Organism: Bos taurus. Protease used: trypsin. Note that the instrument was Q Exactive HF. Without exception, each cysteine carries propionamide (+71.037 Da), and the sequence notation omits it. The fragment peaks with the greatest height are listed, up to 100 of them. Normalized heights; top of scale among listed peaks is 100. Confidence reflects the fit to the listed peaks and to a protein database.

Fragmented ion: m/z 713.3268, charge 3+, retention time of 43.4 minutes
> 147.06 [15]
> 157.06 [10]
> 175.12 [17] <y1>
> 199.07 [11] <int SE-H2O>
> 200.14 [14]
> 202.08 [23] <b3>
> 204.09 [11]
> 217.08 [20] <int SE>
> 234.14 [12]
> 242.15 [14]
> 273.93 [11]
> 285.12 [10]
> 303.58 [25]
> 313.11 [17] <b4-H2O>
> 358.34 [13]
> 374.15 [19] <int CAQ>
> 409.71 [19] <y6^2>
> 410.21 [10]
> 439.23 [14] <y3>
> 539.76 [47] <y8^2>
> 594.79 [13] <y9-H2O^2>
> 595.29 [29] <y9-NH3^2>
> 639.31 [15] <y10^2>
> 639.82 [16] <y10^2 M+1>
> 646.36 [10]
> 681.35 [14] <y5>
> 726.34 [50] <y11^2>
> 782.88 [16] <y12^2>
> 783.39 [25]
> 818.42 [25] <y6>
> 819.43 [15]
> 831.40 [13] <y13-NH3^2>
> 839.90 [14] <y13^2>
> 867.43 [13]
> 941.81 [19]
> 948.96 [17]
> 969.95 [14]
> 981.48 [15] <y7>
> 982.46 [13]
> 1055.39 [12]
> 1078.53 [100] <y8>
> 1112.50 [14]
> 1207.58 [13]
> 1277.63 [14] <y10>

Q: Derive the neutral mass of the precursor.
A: Neutral mass: 2136.959 Da; formula: (m/z − 1.00728) × 3.

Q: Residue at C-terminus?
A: That is arginine (R).

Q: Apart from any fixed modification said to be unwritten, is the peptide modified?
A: Nope.

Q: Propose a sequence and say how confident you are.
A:
  GGSEENLCAQPYHEIYTR, probability 0.99

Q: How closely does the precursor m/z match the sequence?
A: From the calculated m/z, 713.3251, an error of +2.4 ppm follows.

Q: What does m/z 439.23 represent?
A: For m/z 439.23, the assignment is y3: the last 3 residues (YTR), charge 1+.